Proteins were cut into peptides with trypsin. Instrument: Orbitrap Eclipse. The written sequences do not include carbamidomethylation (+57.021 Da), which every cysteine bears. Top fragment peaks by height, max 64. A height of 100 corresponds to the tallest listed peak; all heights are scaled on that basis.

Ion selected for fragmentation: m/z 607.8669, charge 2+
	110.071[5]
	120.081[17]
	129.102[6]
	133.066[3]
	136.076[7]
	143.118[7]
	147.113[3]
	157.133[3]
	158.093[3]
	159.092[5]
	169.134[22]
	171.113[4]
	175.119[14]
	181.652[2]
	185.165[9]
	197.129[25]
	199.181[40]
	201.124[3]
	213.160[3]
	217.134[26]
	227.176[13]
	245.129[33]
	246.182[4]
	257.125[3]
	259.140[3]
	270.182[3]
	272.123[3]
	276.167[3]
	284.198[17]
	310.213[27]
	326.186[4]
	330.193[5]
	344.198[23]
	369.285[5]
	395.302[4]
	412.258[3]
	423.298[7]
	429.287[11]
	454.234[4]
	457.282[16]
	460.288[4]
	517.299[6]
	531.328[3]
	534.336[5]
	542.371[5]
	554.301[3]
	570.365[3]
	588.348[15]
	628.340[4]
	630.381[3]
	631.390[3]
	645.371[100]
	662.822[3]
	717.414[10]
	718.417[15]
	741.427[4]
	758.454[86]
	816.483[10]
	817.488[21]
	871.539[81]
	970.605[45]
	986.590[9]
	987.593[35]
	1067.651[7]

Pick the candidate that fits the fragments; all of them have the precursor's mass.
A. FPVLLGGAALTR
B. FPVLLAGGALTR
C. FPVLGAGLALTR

Chosen: A (FPVLLGGAALTR).

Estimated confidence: high
Peak labels:
- 645.371: y7
- 758.454: y8
- 871.539: y9
- 970.605: y10
- 245.129: b2
- 310.213: internal PVL
- 217.134: a2
- 197.129: internal PV
- 344.198: b3
- 169.134: internal PV-CO
- 120.081: imm. F
- 457.282: b4
- 588.348: y6
- 175.119: y1
- 429.287: a4
- 185.165: internal VL-CO
- 423.298: internal PVLL
- 1067.651: y11
- 143.118: internal LG-CO
- 534.336: y11^2
- 542.371: a5
- 326.186: b3-H2O
- 628.340: y7-NH3
- 741.427: y8-NH3
- 460.288: y4
- 171.113: internal LG
- 158.093: y1-NH3
- 213.160: internal VL
- 570.365: b5
- 276.167: y2
- 257.125: internal GGAA
- 531.328: y5
- 259.140: y2-NH3
Probable co-eluting peptide: LIGIVSIGDVVK (2+, m/z 606.88): y1 147.113, b2 227.176, y2 246.182, b3 284.198, y5 517.299, y6 630.381, y7 717.414, y8 816.483, y10 986.590